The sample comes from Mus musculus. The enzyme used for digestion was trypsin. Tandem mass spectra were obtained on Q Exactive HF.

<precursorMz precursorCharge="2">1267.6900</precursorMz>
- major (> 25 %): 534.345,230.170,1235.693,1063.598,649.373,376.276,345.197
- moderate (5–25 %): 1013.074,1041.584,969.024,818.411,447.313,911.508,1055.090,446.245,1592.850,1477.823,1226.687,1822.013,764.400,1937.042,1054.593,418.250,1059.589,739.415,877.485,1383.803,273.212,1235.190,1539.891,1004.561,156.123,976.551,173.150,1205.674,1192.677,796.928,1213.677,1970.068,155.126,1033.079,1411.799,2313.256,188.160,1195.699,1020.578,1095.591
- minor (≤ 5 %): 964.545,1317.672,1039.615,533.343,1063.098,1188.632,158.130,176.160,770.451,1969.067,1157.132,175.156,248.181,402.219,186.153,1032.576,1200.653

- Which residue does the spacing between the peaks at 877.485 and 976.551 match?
  The gap amounts to 99.066; the matching residue is valine (V) at residue mass 99.068.

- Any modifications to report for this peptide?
  Modified: yes (a TMT 6/10/11-plex tag on the N-terminus, a TMT 6/10/11-plex tag on K5, oxidation on M9 and a TMT 6/10/11-plex tag on K16).

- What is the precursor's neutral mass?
  Applying (m/z − 1.00728) × 2 yields 2533.365 Da.

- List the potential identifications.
    (+229.16)-DTPPK(+229.16)REEM(+15.99)VLDDSAK(+229.16): 99%

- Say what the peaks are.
  230.170: whole tag
345.197: b1
376.276: y1
418.250: a2
446.245: b2
447.313: y2
534.345: y3
649.373: y4
764.400: y5
877.485: y6
976.551: y7
1059.589: y8-CH4SO
1063.598: y15-CH4SO(2+)
1095.591: y15(2+)
1188.632: y9-CH4SO
1235.693: prec-CH4SO(2+)
1317.672: y10-CH4SO
1383.803: a8
1411.799: b8
1822.013: b12-CH4SO
1937.042: b13-CH4SO

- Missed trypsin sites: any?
  2; cleavage was missed after K5 and R6.